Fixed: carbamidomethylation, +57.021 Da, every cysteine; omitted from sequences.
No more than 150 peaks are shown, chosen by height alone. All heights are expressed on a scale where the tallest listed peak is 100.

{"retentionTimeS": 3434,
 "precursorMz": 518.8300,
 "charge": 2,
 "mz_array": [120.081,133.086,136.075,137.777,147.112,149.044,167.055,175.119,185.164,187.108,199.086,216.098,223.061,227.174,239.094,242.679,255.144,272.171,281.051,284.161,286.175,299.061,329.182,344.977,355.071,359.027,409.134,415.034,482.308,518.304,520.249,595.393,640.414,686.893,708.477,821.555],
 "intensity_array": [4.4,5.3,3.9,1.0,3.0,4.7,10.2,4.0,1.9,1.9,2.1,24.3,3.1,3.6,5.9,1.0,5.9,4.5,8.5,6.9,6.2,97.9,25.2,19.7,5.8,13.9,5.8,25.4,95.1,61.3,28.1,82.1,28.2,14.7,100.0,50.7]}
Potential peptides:
  TNLLLPLPR (very strong, 99%)
Elemental formula: C48H85N13O12 | Calculated monoisotopic mass: 1035.6441 Da | Precursor mass error: +1.3 ppm | Bond coverage: 6 of 8 | Source protein: Uncharacterized protein (CHLRE_09g401701v5, A0A2K3DF22) | Protein positions: 346-354 | Taxon: Chlamydomonas reinhardtii | Observed mass: 1035.645 Da
Fragment matches: y1 = 175.119 | b2 = 216.098 | int. LL = 227.174 | y2-NH3 = 255.144 | y2 = 272.171 | b3 = 329.182 | y4 = 482.308 | y5 = 595.393 | y6 = 708.477 | y7 = 821.555

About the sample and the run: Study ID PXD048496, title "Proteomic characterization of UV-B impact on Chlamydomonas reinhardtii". In terms of species, the sample is from Chlamydomonas reinhardtii. Sample details: material: cells, membrane-enriched pellet; treatment: UV-B; time: 16 h; medium: High Salt Medium. enzyme=trypsin. MS instrument: Q Exactive HF.